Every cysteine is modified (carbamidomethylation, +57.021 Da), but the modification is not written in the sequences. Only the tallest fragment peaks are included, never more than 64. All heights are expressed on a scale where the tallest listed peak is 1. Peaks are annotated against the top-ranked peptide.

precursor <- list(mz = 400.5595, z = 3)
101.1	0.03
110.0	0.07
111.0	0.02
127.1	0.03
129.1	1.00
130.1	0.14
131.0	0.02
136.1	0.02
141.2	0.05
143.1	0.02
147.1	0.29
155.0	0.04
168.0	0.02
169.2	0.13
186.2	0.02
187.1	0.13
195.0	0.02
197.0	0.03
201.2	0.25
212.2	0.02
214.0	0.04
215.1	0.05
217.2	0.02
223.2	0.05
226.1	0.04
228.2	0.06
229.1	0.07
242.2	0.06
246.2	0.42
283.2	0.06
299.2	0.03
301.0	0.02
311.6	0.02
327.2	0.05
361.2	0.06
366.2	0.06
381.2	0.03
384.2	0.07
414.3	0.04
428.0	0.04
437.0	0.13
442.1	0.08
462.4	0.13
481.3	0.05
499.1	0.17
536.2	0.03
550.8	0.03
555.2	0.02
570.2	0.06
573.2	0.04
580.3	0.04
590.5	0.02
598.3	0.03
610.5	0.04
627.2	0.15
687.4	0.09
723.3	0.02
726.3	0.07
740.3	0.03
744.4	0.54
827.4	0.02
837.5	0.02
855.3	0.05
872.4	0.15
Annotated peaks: 129.1 [y1-H2O] | 147.1 [y1] | 187.1 [a2] | 215.1 [b2] | 228.2 [y2-H2O] | 246.2 [y2] | 361.2 [y3] | 437.0 [y8 2+] | 462.4 [y4] | 550.8 [y10 2+] | 610.5 [b6] | 687.4 [y6] | 744.4 [y7] | 872.4 [y8]
Top candidate: VDLKGPQTDVK (0.99)
Modified residues: none
Chemical formula: C52H90N14O18
Theoretical neutral mass: 1198.6558 Da
Cleavages seen: 10 of 10
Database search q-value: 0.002
Stretches of unproven order: none

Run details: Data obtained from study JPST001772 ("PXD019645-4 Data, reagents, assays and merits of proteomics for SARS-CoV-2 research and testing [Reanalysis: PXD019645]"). Digestion enzyme: trypsin. Measurements were performed with Orbitrap Fusion Lumos as the instrument. Fragments were measured at unit resolution, so match them within 0.5 m/z.